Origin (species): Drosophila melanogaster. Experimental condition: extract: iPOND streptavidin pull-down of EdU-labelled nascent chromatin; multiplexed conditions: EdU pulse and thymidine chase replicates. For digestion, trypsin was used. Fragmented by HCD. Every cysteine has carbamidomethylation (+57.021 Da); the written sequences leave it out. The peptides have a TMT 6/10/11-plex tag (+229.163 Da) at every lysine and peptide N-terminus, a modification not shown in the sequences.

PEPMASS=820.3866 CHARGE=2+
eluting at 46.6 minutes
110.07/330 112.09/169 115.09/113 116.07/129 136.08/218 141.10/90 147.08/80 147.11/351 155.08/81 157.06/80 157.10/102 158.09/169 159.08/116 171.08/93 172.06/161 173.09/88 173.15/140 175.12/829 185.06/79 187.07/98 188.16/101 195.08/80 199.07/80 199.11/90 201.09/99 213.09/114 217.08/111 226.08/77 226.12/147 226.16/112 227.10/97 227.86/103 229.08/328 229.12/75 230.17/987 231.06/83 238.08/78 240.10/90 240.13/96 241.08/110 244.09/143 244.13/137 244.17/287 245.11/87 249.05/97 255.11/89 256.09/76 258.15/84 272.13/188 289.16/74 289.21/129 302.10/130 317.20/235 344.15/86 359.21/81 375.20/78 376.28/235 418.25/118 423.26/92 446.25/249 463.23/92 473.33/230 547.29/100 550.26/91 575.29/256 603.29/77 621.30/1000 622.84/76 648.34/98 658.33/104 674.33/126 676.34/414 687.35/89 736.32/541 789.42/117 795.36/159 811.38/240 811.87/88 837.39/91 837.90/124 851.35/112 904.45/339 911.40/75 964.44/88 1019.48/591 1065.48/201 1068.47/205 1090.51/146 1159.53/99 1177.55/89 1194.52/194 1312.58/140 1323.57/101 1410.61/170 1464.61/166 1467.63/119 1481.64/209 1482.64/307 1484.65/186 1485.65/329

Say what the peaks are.
175.12  y(1) +R
289.16  y(2) +N
463.23  y(4) +SS
550.26  y(5) +S
621.30  y(6) +A
736.32  y(7) +D
851.35  y(8) +D
964.44  y(9) +L
1065.48  y(10) +T
1194.52  y(11) +E
1323.57  y(12) +E
317.20  b(1) +S
446.25  b(2) +E
575.29  b(3) +E
676.34  b(4) +T
789.42  b(5) +L
904.45  b(6) +D
1019.48  b(7) +D
1090.51  b(8) +A
1177.55  b(9) +S
158.09  y(1)-NH3
272.13  y(2)-NH3
603.29  y(6)-H2O
658.33  b(4)-H2O
1159.53  b(9)-H2O
289.21  a(1)
418.25  a(2)
547.29  a(3)
648.34  a(4)
811.38  precursor-H2O²⁺
811.87  precursor-NH3²⁺
159.08  int AS
187.07  int DA
229.12  int LD
231.06  int DD
302.10  int DDA
344.15  int LDD
112.09  imm R-NH3
230.17  whole tag

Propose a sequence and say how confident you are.
SEETLDDASSSNR, almost certain, 99%

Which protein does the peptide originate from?
GTPase activating protein and centrosome-associated, isoform B (GAPcenA, A8JNN5), residues 148 to 160.

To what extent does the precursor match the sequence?
+3.1 ppm, based on a calculated m/z of 820.3841.